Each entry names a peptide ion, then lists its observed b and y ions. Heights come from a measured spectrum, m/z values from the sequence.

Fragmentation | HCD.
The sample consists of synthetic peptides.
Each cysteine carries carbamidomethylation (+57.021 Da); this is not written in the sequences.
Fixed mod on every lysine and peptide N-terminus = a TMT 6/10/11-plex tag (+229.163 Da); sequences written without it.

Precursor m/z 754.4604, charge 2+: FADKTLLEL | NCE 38
261.145	1	y2
374.229	1	y3
377.239	23	b1
448.276	12	b2
460.784	15	b4^2
511.308	55	b5^2
563.303	62	b3
567.850	100	b6^2
624.392	73	b7^2
688.913	71	b8^2
920.561	2	b4
945.618	17	y6
1021.608	3	b5
1060.645	4	y7
1131.682	8	y8
1134.692	2	b6

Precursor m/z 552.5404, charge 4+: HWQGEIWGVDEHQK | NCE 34
184.118	1	b1^2
277.158	12	b2^2
321.200	25	y3^2
341.187	45	b3^2
367.229	67	b1
369.698	44	b4^2
376.276	52	y1
385.722	19	y4^2
409.882	1	y8^3
434.219	75	b5^2
443.235	21	y5^2
490.761	8	b6^2
492.769	12	y6^2
504.334	52	y2
521.280	90	y7^2
583.801	3	b7^2
612.312	10	b8^2
614.320	100	y8^2
641.393	20	y3
670.862	24	y9^2
681.367	9	b3
719.359	2	b10^2
735.383	5	y10^2
738.388	6	b4
763.894	22	y11^2
770.436	7	y4
867.431	24	b5
885.463	10	y5
980.515	9	b6
1041.553	7	y7
1227.632	3	y8

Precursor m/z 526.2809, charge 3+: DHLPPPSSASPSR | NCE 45
175.119	9	y1
241.632	8	b2^2
298.174	4	b3^2
345.197	60	b1
346.700	3	b4^2
359.204	7	y3
394.698	7	y8^2
443.225	9	y9^2
446.236	5	y4
482.256	100	b2
517.273	5	y5
595.340	31	b3
604.305	11	y6
691.337	20	y7
788.390	42	y8
885.442	15	y9
982.495	2	y10

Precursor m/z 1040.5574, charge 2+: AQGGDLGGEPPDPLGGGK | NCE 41
301.207	51	b1
376.276	19	y1
429.266	33	b2
433.297	15	y2
486.287	11	b3
490.319	19	y3
543.309	11	b4
547.340	44	y4
658.336	100	b5
660.424	11	y5
757.477	88	y6
771.420	15	b6
828.441	19	b7
872.504	4	y7
885.463	26	b8
969.557	8	y8
1014.505	19	b9
1066.609	13	y9
1323.638	2	b12